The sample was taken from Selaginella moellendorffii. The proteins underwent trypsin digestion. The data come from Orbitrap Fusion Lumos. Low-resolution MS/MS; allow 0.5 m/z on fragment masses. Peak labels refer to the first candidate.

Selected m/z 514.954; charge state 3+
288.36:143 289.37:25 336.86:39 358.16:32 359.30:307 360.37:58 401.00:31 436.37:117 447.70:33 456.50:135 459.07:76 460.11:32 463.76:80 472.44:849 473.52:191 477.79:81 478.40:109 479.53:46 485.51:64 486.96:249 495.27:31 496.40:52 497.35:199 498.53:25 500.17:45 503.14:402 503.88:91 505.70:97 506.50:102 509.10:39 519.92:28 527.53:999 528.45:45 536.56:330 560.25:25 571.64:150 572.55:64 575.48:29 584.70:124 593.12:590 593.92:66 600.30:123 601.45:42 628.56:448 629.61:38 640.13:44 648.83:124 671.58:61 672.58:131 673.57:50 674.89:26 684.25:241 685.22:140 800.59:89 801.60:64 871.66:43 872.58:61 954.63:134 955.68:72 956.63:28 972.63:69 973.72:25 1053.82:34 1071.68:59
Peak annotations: y2 at 288.36, y3 at 359.30, y4 at 472.44, y5 at 571.64, y6 at 672.58, y8 at 872.58, b4 at 358.16, b6 at 600.30, b7 at 671.58, b8 at 800.59, b8(2+) at 401.00, b9 at 871.66, b9(2+) at 436.37, b10 at 972.63, b10(2+) at 486.96, b11 at 1071.68, b11(2+) at 536.56, b12(2+) at 593.12, b13(2+) at 628.56, b10-18 at 954.63, b10-18(2+) at 477.79, b11-18(2+) at 527.53, y3 M+1 at 360.37, y4 M+1 at 473.52, y5 M+1 at 572.55, b6 M+1 at 601.45, y6 M+1 at 673.57, b10-18 M+1 at 955.68, b10 M+1 at 973.72
Candidates, best first:
* ASAQEIAEATVLALR (confidence 0.99)
Calculated monoisotopic mass: 1541.8413 Da; Share of listed intensity explained: 67%; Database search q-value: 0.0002; Residues the ladder does not order: A1-Q4, E5-I6, L14-R15